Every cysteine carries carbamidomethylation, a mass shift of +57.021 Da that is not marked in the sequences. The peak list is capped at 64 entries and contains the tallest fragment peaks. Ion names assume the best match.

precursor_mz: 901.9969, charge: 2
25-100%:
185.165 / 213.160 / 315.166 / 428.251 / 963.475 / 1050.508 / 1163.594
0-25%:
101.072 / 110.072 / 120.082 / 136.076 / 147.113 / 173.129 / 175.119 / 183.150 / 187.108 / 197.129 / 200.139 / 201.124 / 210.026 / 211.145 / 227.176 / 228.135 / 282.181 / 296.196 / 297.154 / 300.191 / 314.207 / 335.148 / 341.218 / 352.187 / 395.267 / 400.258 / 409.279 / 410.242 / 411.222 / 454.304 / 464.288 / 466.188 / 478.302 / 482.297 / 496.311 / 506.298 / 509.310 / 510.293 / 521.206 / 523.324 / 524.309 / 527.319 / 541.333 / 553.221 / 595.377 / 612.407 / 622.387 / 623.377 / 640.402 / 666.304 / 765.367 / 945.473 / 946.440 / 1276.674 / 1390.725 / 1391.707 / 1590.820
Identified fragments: 175.119 -> y1; 335.148 -> y2; 466.188 -> y3; 553.221 -> y4; 666.304 -> y5; 765.367 -> y6; 963.475 -> y8; 1050.508 -> y9; 1163.594 -> y10; 1276.674 -> y11; 1390.725 -> y12; 1590.820 -> y14; 213.160 -> b2; 300.191 -> b3; 527.319 -> b5; 640.402 -> b6; 945.473 -> y8-H2O; 946.440 -> y8-NH3; 282.181 -> b3-H2O; 395.267 -> b4-H2O; 509.310 -> b5-H2O; 510.293 -> b5-NH3; 622.387 -> b6-H2O; 623.377 -> b6-NH3; 185.165 -> a2; 612.407 -> a6; 173.129 -> int SL-CO; 187.108 -> int VS; 200.139 -> int LN-CO; 201.124 -> int SL; 227.176 -> int LL; 228.135 -> int LN; 296.196 -> int LLS-H2O; 297.154 -> int SLN-H2O; 314.207 -> int LLS; 315.166 -> int SLN; 341.218 -> int LNL; 428.251 -> int SLNL; 454.304 -> int LNLL
Leading candidate: LVSLNLLSPTVLSMCR, confident, 99%
Chemical formula: C78H139N21O23S2; Theoretical neutral mass: 1801.9794 Da; Mass error: -0.1 ppm; Explained intensity: 81%; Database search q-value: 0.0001; Source protein: Alpha-ketoglutarate-dependent dioxygenase alkB homolog 4 (ALKBH4, Q9NXW9); Protein positions: 180-195; Protein's organism: Homo sapiens; Precursor neutral mass: 1801.979 Da

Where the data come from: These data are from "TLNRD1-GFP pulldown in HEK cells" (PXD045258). Sample source (organism): Homo sapiens. Sample conditions: strain: HEK293T; material: cell lysate; genotype: transient expression of GFP-TLNRD1; treatment: GFP-TLNRD1 bait; medium: DMEM with 10% fetal bovine serum; extract: GFP-Trap pulldown. Digestion enzyme: trypsin. Recorded with HCD fragmentation (instrument: Orbitrap Fusion Lumos).